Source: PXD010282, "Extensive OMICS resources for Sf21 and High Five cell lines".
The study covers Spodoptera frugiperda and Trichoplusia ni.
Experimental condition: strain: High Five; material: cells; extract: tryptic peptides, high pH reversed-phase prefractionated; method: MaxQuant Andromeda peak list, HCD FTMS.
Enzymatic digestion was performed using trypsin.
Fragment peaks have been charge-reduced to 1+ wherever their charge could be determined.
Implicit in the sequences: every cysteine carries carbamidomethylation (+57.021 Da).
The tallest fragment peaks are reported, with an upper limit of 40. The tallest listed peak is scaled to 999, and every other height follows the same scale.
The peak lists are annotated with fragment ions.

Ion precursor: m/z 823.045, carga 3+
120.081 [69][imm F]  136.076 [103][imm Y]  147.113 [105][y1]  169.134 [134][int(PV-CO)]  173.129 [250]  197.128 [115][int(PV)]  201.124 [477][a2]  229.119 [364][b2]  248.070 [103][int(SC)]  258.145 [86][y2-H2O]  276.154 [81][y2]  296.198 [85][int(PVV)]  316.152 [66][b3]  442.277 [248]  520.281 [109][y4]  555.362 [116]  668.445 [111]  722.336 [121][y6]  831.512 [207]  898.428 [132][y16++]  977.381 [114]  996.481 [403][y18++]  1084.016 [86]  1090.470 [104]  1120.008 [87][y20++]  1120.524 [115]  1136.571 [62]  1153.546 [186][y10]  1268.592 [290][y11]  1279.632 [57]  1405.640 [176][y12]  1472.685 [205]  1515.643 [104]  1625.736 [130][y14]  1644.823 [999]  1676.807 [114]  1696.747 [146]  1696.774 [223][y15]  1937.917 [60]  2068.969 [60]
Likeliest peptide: VESCPVVAGYHN[Deamidated]GNFISDMLEK
Assignment confidence: 98%
PTMs: deamidation on N12 | Formula: C107H163N27O36S2 | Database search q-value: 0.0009 | Protein: Protein misato (LOC113502532, A0A7E5WIH3) | Residues: 476-497 | Order taken from the database: V1-E2, P5-V6, G9-Y10, G13-I16, S17-D18, M19-L20